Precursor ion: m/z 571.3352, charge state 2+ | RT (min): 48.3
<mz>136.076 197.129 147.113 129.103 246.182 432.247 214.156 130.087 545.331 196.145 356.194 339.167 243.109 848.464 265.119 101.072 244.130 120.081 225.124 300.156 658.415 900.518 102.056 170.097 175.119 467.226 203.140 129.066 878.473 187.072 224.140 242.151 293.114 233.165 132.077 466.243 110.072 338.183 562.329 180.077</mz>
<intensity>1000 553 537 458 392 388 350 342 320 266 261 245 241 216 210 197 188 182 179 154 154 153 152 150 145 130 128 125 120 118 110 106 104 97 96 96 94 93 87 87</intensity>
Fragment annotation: 147.113 y1 | 129.103 y1-H2O | 246.182 y2 | 432.247 y4 | 214.156 a2 | 130.087 y1-NH3 | 545.331 y5 | 356.194 b3 | 339.167 b3-NH3 | 243.109 int(NQ) | 101.072 a1 | 225.124 b2-NH3 | 300.156 int(LGE) | 658.415 y6 | 900.518 y8 | 102.056 imm(E) | 467.226 b4-NH3 | 878.473 b8-H2O | 187.072 int(GE) | 224.140 b2-H2O | 242.151 b2 | 466.243 b4-H2O | 338.183 b3-H2O | 562.329 parent-H2O(2+)
Top candidate: QLNQLLGEVK [0.99]
Molecular formula: C50H88N14O16; Backbone bonds with an ion: 7 of 9; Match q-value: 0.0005; Protein: Thrombospondin-4 (THBS4, F7E0P3); Protein's organism: Equus caballus

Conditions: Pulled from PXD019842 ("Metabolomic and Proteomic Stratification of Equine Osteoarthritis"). Sample origin: Equus caballus. Recorded for this sample: material: synovial fluid; extract: ProteoMiner depleted. Digestion protease: trypsin. Instrument = Q Exactive.